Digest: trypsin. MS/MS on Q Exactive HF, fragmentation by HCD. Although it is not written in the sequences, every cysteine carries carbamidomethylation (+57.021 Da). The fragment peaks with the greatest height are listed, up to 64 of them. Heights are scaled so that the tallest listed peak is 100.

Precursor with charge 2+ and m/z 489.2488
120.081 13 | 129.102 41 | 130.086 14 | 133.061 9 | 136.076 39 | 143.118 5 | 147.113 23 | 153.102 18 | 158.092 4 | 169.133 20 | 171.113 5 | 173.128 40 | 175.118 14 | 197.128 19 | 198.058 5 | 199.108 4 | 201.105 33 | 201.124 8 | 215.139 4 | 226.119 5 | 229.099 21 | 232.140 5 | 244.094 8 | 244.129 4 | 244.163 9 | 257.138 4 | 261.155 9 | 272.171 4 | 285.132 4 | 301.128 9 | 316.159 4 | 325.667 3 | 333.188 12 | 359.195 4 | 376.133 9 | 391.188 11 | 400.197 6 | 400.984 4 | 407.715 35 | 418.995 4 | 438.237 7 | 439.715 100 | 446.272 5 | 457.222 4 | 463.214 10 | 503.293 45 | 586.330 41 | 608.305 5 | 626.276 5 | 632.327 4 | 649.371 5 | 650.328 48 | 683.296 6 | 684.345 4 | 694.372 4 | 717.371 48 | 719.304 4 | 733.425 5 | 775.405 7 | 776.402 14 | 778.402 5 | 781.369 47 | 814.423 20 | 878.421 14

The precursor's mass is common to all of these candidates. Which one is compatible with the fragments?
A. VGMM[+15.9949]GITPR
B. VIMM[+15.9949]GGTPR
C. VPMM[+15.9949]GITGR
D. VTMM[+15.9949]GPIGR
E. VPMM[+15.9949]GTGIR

(C)
b and y ions that find a matching peak: 4 for A, 4 for B, 12 for C, 5 for D and 10 for E.

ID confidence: 99%
Marked peaks:
439.72  y8^2+
650.33  y6
717.37  y7-64
781.37  y7
503.29  y5
586.33  y6-64
407.72  y8-64^2+
814.42  y8-64
169.13  a2
197.13  b2
175.12  y1
878.42  y8
333.19  y3
391.19  y7^2+
376.13  internal PMM[+15.9949]
232.14  y2
446.27  y4
316.16  y3-17
158.09  y1-17
325.67  y6^2+